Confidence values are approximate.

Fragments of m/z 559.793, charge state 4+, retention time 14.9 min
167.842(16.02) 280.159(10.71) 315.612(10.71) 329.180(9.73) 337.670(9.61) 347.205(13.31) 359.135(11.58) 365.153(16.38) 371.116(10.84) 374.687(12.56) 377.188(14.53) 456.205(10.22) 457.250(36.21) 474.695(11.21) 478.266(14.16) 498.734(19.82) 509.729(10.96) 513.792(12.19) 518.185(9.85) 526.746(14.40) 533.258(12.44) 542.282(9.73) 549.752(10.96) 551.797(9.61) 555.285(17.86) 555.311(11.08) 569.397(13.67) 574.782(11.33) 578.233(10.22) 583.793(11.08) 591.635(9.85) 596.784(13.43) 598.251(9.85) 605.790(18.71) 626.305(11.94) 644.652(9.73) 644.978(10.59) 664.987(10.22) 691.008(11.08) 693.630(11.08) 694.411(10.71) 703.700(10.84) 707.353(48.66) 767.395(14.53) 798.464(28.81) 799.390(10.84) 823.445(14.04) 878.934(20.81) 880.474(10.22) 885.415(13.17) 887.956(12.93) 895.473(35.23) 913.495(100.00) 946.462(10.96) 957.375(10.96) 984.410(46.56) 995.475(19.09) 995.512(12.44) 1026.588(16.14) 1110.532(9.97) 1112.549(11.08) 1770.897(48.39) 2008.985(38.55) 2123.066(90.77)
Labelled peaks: -
Putative peptide: unassigned

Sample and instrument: This sample is of Homo sapiens origin. Proteins were digested with trypsin. Recorded with CID fragmentation (instrument: timsTOF Pro).